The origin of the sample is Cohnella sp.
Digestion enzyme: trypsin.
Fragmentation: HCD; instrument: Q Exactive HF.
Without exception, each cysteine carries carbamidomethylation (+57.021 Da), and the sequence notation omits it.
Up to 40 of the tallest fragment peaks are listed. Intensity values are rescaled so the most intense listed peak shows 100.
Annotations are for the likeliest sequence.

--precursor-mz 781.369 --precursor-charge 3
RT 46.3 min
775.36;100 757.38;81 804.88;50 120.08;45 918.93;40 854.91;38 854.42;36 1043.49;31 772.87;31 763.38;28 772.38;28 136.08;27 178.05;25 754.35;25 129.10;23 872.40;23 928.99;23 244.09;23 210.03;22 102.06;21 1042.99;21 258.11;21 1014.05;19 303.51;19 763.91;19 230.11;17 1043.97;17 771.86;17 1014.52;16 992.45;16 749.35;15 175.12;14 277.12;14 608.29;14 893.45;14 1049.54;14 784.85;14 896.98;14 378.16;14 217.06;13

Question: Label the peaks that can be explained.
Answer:
y1 +R 175.12
y6 757.38
y7 +D 872.40
y11++ 608.29
y13++ +YE 754.35
y14++ +T 804.88
y15++ +V 854.42
y16++ +E 918.93
y17++ +F 992.45
y18++ +T 1042.99
b2 +QE 258.11
b14-NH3++ 784.85
a2 230.11
p-H2O+++ 775.36
FE internal 277.12
ETF internal 378.16
imm. E 102.06
imm. F 120.08
imm. Y 136.08
y18++ iso1 1043.49

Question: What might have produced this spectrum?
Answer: QETFEVTYEGASKDPWGNQR - 0.99

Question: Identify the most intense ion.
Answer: m/z: 775.36 | Ion: p-H2O+++ | Description: the whole peptide after loss of water

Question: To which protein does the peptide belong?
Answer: YceI family protein (KB449_04530, A0ABT6TBK1, Cohnella hashimotonis), residues 113 to 132.

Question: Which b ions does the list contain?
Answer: b2.

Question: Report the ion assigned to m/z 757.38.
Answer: You are looking at y6 at m/z 757.38, which corresponds to the last 6 residues (PWGNQR), charge 1+.